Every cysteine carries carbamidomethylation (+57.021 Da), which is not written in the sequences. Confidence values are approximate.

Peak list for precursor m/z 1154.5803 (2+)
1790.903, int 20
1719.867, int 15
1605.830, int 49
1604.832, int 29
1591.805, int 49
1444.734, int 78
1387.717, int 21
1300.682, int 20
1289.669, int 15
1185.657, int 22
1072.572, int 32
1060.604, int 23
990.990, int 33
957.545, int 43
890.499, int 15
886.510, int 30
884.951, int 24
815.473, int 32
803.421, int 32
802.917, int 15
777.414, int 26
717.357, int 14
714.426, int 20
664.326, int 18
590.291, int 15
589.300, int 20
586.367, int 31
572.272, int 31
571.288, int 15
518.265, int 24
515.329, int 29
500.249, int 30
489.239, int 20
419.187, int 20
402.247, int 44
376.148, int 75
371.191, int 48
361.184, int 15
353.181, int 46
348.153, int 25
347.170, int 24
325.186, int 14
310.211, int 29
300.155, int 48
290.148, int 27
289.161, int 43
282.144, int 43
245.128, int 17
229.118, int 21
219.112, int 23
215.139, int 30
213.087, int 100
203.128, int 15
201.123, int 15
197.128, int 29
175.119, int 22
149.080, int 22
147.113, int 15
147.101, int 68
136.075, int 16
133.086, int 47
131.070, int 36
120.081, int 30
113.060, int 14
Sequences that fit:
#1 EVAAFAQFGSDLDAATQALLNR	secure
Theoretical neutral mass: 2307.1495 Da | Error: -1.5 ppm | Share of listed intensity explained: 52% | Bonds covered: 20 of 21 | Measured neutral mass: 2307.146 Da | Residues whose order the peaks leave open: E1-V2
Interpreted peaks: imm F at 120.08; y1 at 175.12; a2 at 201.12; AF internal at 219.11; b2 at 229.12; b3-H2O at 282.14; y2 at 289.16; AAF internal at 290.15; b3 at 300.16; FAQ internal at 347.17; b4-H2O at 353.18; AAFA internal at 361.18; b4 at 371.19; y3 at 402.25; b5-H2O at 500.25; y4 at 515.33; b5 at 518.27; b6-H2O at 571.29; y5 at 586.37; b6 at 589.30; y6 at 714.43; b7 at 717.36; y7 at 815.47; y8 at 886.51; y9 at 957.55; y10 at 1072.57; y11 at 1185.66; y12 at 1300.68; y13 at 1387.72; y14 at 1444.73; y15 at 1591.81; y16 at 1719.87; y17 at 1790.90

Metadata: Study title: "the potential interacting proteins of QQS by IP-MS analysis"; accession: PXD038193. The sample was prepared from Arabidopsis thaliana. Conditions of this sample: material: anthers; time: flower stage 12-15; genotype: wild type; extract: anti-FLAG immunoprecipitation. Proteins were cut into peptides with trypsin. Note that the data were acquired on LTQ with HCD fragmentation.